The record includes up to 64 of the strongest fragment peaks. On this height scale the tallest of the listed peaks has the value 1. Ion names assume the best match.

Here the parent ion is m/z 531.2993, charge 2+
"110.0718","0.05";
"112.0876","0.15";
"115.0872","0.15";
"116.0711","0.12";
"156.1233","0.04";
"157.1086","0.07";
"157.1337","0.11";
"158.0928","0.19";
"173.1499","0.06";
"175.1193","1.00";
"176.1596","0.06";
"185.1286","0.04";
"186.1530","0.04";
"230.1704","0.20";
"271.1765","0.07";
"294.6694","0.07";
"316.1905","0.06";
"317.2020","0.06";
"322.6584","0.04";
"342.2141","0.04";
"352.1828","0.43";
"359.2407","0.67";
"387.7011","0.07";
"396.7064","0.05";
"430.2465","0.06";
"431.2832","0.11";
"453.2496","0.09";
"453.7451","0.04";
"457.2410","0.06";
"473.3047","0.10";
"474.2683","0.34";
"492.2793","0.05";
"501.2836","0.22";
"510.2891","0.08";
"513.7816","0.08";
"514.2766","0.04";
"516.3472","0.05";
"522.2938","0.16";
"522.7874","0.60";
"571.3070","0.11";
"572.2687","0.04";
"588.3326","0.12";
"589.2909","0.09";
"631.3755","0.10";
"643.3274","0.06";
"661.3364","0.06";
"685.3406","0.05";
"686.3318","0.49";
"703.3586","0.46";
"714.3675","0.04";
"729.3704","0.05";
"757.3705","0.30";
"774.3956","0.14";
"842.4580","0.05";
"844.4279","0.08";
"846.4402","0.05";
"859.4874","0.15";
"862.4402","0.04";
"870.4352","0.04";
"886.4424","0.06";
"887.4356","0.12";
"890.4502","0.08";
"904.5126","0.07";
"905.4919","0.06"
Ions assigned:
mz,ion
175.1193,y(1) +R
359.2407,y(3) +AI
474.2683,y(4) +D
589.2909,y(5) +N(+0.98)
317.2020,b(1) +(+229.16)-S
473.3047,b(2) +R
588.3326,b(3) +N(+0.98)
703.3586,b(4) +D
352.1828,b(4) 2+
774.3956,b(5) +A
387.7011,b(5) 2+
157.1086,y(1)-H2O
158.0928,y(1)-NH3
271.1765,y(2)-NH3
342.2141,y(3)-NH3
457.2410,y(4)-NH3
572.2687,y(5)-NH3
571.3070,b(3)-NH3
686.3318,b(4)-NH3
757.3705,b(5)-NH3
522.2938,precursor-H2O 2+
522.7874,precursor-NH3 2+
157.1337,int(AI-CO)
185.1286,int(AI)
112.0876,imm(R-NH3)
230.1704,whole tag
Interpretation: (+229.16)-SRN(+0.98)DAIR
Reliability: 0.50
Competing matches: (+229.16)-SRN(+0.98)DALR, 0.50

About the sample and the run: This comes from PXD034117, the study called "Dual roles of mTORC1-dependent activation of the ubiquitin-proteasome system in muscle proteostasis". Origin (species): Mus musculus. Sample conditions: material: skeletal muscle. The protease here was trypsin. Data acquired on Q Exactive HF.